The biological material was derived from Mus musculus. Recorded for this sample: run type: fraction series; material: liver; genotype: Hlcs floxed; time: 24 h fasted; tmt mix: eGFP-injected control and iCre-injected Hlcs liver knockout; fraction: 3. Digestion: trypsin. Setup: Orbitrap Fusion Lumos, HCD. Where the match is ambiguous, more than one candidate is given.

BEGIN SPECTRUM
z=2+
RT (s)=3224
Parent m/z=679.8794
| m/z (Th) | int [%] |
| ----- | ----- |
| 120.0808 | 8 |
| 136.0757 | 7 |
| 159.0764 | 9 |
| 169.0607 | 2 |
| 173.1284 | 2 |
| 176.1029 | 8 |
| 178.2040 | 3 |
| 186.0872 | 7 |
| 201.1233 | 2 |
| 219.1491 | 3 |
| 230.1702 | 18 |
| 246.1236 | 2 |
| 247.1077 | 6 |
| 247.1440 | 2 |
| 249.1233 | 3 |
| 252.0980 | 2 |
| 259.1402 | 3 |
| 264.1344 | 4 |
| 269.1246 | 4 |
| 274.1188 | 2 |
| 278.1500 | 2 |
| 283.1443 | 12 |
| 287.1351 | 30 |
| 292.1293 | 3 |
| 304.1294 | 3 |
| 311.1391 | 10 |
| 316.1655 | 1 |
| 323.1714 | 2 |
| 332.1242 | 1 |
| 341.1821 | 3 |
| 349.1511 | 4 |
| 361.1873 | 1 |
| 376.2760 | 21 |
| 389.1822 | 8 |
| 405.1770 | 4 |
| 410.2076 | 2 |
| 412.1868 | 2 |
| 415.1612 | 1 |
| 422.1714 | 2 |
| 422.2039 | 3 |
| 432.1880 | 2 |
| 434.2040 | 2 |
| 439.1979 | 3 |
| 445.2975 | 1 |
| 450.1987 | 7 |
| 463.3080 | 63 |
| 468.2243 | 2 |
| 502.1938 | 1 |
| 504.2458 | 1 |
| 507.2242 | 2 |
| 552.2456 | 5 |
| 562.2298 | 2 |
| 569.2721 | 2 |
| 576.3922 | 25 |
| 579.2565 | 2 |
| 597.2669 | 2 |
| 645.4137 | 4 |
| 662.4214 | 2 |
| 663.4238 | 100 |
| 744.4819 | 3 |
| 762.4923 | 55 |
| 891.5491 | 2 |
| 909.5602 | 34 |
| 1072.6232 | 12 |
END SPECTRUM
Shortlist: {"TGQYFVSISK[TMT6plex]": "secure"}
Modified residues: a TMT 6/10/11-plex tag on K10
Monoisotopic mass: 1357.7445 Da
Intensity explained: 87%
Bond coverage: 8 of 9
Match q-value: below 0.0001
From protein: N-acetyltransferase family 8 member 2 (Nat8f2, Q8CHQ9)
Location: 195-204
Taxon: Mus musculus
Observed mass: 1357.744 Da
Residues whose order the peaks leave open: T1-G2
Peaks accounted for: 120.0808 -> Imm-F, 136.0757 -> Imm-Y, 159.0764 -> b2, 173.1284 -> SI-28 internal, 186.0872 -> GQ internal, 201.1233 -> SI internal, 219.1491 -> FV-28 internal, 230.1702 -> intact tag, 247.1440 -> FV internal, 259.1402 -> a3, 264.1344 -> QY-28 internal, 269.1246 -> b3-18, 283.1443 -> YF-28 internal, 287.1351 -> b3, 292.1293 -> QY internal, 311.1391 -> YF internal, 349.1511 -> GQY internal, 376.2760 -> y1, 410.2076 -> YFV internal, 422.2039 -> a4, 432.1880 -> b4-18, 439.1979 -> QYF internal, 445.2975 -> y2-18, 450.1987 -> b4, 463.3080 -> y2, 569.2721 -> a5, 576.3922 -> y3, 579.2565 -> b5-18, 597.2669 -> b5, 645.4137 -> y4-18, 663.4238 -> y4, 744.4819 -> y5-18, 762.4923 -> y5, 891.5491 -> y6-18, 909.5602 -> y6, 1072.6232 -> y7